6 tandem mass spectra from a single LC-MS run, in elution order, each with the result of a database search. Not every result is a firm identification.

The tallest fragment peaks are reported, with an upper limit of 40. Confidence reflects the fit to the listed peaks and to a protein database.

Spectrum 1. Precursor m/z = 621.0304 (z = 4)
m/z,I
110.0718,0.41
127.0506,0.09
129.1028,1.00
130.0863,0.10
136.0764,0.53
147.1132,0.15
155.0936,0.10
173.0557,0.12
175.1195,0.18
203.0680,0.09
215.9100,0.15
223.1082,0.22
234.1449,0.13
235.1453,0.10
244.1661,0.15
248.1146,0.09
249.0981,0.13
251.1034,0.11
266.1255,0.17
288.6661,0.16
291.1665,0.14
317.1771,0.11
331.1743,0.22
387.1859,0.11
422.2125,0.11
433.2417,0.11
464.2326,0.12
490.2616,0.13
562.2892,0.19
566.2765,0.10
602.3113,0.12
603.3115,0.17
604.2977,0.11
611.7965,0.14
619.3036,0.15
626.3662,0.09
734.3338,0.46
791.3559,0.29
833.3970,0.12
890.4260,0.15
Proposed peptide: HQGVMVGMGQKDC[Carbamidomethyl]YVGDE[Carbamidomethyl]AQSK (outside chance); else HQGVMVGM[Carbamidomethyl]GQKDC[Carbamidomethyl]YVGDEAQSK (outside chance); else HQGVM[Carbamidomethyl]VGMGQKDC[Carbamidomethyl]YVGDEAQSK (outside chance)
The peaks do not settle the modification site.
Explained peaks (top candidate): y1-H2O at 129.1028; immonium Y at 136.0764; y6 at 734.3338; immonium H at 110.0718; y7 at 791.3559; b2 at 266.1255; y8 at 890.4260; y1 at 147.1132; y5 at 619.3036; y2 at 234.1449; b2-NH3 at 249.0981; internal GD at 173.0557; b4 at 422.2125; y4 at 433.2417; y1-NH3 at 130.0863; b2-H2O at 248.1146

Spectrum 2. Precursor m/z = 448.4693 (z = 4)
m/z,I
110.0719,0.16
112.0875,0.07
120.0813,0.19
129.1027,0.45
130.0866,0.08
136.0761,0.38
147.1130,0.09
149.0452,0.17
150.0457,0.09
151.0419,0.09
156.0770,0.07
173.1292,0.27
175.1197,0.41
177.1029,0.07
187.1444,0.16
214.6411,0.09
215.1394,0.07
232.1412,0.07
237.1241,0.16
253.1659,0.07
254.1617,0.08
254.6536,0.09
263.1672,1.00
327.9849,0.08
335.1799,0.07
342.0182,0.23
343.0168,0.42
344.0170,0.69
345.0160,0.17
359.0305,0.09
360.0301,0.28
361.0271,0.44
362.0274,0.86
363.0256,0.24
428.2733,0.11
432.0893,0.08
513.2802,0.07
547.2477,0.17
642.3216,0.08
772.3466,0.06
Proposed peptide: LRENELTYYC[Propionamide]C[Carbamidomethyl]KK (outside chance)
Explained peaks: y1-H2O at 129.1027; immonium Y at 136.0761; y1 at 147.1130; y1-NH3 at 130.0866; b5 at 642.3216; b4 at 513.2802; immonium R-NH3 at 112.0875; b2-NH3 at 253.1659; y5 at 772.3466

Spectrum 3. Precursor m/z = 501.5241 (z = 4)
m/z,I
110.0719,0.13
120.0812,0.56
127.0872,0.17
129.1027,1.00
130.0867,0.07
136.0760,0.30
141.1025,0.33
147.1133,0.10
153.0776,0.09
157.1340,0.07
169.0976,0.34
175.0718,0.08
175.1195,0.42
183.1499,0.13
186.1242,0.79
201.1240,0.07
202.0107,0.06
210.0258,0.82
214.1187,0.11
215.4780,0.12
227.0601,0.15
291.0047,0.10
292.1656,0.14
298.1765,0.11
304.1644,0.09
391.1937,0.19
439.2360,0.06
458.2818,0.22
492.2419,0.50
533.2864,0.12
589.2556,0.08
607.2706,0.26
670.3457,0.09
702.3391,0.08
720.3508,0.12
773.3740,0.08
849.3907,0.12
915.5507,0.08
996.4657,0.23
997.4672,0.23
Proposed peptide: C[Carbamidomethyl]R[Methyl]VNSAAFPAPIEKTISK (outside chance)
Explained peaks: y1-H2O at 129.1027; immonium F at 120.0812; y8(2+) at 458.2818; y1 at 147.1133; b7 at 773.3740; b6 at 702.3391; y8 at 915.5507; y1-NH3 at 130.0867

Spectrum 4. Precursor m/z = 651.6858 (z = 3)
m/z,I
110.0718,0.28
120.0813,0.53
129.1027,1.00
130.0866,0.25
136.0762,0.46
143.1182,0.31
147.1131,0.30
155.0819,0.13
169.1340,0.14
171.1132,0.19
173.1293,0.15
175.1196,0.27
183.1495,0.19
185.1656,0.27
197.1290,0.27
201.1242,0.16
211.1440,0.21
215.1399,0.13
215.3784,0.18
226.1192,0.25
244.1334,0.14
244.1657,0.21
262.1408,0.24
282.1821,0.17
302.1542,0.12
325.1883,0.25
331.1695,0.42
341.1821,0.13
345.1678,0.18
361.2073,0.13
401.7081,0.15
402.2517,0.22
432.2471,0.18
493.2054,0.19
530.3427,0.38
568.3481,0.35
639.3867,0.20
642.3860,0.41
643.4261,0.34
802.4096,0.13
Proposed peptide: VQPWHAGQYEILLKNR as its M+1 isotope (outside chance); else VPDGMVGLIIGRGGEQINK (outside chance)
More than one peptide fits the precursor and some of the fragments.
Explained peaks (top candidate): immonium Y at 136.0762; y4 at 530.3427; y5 at 643.4261; immonium H at 110.0718; y1 at 175.1196; b3 at 325.1883

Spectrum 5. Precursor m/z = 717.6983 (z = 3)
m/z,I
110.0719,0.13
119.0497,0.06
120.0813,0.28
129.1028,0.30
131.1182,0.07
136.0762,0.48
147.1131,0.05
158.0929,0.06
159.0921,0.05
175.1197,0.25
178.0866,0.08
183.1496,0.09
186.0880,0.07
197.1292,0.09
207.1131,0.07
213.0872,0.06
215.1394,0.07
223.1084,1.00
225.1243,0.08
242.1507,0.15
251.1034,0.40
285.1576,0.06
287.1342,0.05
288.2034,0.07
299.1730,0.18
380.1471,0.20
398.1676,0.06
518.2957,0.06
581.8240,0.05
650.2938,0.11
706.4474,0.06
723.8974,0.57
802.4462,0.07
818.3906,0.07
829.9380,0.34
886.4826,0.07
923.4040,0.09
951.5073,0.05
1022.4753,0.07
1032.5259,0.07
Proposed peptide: SYELPDGQVITIGNE[Carbamidomethyl]RFR (outside chance)
Explained peaks: a2 at 223.1084; y12(2+) at 723.8974; immonium Y at 136.0762; b2 at 251.1034; y14(2+) at 829.9380; immonium F at 120.0813; y1 at 175.1197; b3 at 380.1471; internal IT-H2O at 197.1292; internal GQ at 186.0880; y15(2+) at 886.4826; y17(2+) at 1032.5259; y6-NH3 at 818.3906; internal IT at 215.1394; internal PDGQ at 398.1676; y1-NH3 at 158.0929; internal GQV at 285.1576; internal PD at 213.0872; y9(2+) at 581.8240

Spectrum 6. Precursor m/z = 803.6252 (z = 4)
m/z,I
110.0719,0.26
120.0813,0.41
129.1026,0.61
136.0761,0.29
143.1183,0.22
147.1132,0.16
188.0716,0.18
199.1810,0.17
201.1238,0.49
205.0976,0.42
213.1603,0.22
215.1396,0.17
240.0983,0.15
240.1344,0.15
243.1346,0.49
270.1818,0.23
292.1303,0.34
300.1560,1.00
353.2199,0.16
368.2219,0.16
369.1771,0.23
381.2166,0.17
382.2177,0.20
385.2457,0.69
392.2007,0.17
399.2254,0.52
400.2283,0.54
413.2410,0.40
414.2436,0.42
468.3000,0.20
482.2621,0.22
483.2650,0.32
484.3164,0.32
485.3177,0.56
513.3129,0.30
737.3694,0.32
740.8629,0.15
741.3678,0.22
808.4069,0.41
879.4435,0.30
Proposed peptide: DIKEKLC[Carbamidomethyl]YVALDFEQ[Deamidated]EM[Oxidation]AMAASSSSLEK as its M+1 isotope (outside chance); else DIKEKLC[Carbamidomethyl]YVALDFEQEMAM[Oxidation]AASSSSLEK as its M+2 isotope (outside chance); else DIKEKLC[Carbamidomethyl]YVALDFEQEM[Oxidation]AMAASSSSLEK as its M+2 isotope (outside chance)
Explained peaks (top candidate): y1-H2O at 129.1026; a2 at 201.1238; immonium F at 120.0813; y8 at 808.4069; y7 at 737.3694; y9 at 879.4435; immonium Y at 136.0761; y1 at 147.1132

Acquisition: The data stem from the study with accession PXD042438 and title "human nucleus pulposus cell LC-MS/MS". The sample was sourced from Homo sapiens. NP-40 lysis, co-immunoprecipitation with anti-TFEB antibody and protein A/G beads, SDS-PAGE, in-gel alkylation and tryptic digestion; LC-MS/MS on Q Exactive, searched with Proteome Discoverer 1.4/Mascot for lysine monomethylation. The proteins were cleaved with trypsin. MS2 spectra: HCD, acquired on Q Exactive.